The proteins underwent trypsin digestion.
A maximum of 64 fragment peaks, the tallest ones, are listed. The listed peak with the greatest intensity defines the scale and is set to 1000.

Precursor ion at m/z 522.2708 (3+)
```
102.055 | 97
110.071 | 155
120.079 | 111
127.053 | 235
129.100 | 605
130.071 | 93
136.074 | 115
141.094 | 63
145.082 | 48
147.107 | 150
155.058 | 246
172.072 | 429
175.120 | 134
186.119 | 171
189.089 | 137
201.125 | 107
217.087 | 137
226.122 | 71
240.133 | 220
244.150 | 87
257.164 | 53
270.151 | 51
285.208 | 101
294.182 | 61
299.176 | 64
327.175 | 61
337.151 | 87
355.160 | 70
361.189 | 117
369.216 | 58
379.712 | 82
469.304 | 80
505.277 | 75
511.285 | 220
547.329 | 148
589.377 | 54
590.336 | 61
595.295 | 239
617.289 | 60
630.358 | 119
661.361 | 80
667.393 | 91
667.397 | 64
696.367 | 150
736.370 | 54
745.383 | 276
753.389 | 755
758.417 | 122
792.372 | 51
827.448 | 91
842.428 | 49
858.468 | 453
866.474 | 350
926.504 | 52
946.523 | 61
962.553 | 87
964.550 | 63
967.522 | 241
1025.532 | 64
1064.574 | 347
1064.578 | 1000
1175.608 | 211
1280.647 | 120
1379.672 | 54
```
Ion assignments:
* 696.367 = y6
* 753.389 = y7 +G
* 866.474 = y8 +I
* 967.522 = y9 +T
* 1064.574 = y10 +P
* 1280.647 = y12 +SE
* 172.072 = b2 +GN
* 1175.608 = y11-H2O
* 745.383 = y14-H2O++
* 355.160 = b4-NH3
* 257.164 = a3
* 369.216 = internal PTIG
* 102.055 = imm. E
* 136.074 = imm. Y
Top candidate: GNISEPTIGYGSNKK - confident
Chemical formula: C67H109N19O24
Calculated monoisotopic mass: 1563.7893 Da
Precursor error: +0.8 ppm
Matched intensity: 32%
Cleavages seen: 7 of 14
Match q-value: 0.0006
Measured neutral mass: 1563.791 Da